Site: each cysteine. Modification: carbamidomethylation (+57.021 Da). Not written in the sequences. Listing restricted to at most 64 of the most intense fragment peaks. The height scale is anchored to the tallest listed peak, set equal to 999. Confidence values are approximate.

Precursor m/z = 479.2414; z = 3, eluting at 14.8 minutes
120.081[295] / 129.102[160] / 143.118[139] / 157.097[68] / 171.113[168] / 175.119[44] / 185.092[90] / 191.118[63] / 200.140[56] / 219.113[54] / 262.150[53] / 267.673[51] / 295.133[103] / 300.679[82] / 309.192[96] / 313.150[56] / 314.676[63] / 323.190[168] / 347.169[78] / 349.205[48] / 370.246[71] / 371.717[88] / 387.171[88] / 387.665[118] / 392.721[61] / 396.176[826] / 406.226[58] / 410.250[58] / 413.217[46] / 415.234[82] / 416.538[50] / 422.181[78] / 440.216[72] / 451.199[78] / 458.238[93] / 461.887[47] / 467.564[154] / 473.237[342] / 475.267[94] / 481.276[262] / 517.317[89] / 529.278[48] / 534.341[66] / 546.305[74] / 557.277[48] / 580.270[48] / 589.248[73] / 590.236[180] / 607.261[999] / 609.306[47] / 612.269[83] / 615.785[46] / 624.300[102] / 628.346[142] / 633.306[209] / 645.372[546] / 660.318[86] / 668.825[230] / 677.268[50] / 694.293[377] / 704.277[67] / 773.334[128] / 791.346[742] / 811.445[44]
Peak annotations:
imm. F	120.081
a2	143.118
internal-PS-CO	157.097
b2	171.113
y1	175.119
internal-PS	185.092
internal-AF-CO	191.118
internal-AK	200.140
internal-AF	219.113
y2	262.150
y5-H2O++	295.133
internal-QPS	313.150
b6-NH3++	314.676
b6++	323.190
internal-AFQ	347.169
b4	370.246
b7++	371.717
y7-H2O++	387.171
y7-NH3++	387.665
y7++	396.176
b8-H2O++	406.226
b8++	415.234
y3	422.181
y8-H2O++	451.199
parent-H2O+++	473.237
internal-KAFQ	475.267
b5	517.317
y5-H2O	589.248
y5-NH3	590.236
y5	607.261
y11-H2O++	624.300
b6-NH3	628.346
y11++	633.306
b6	645.372
y12++	668.825
y6-NH3	677.268
y6	694.293
y7-H2O	773.334
y7	791.346
b8-H2O	811.445
Best hit: VAKAFQPSQGCSR 0.99
Monoisotopic mass: 1434.7038 Da
Precursor mass error: -1.0 ppm
Matched intensity: 79%
Backbone bonds with an ion: 10 of 12
Order not fixed by the main ion series: K3-A4, Q9-G10

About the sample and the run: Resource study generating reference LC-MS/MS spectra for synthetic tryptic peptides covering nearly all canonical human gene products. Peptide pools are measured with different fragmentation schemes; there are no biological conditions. Conditions of this sample: run type: standard. The technique used to fragment the peptides was HCD. Material: synthetic peptides.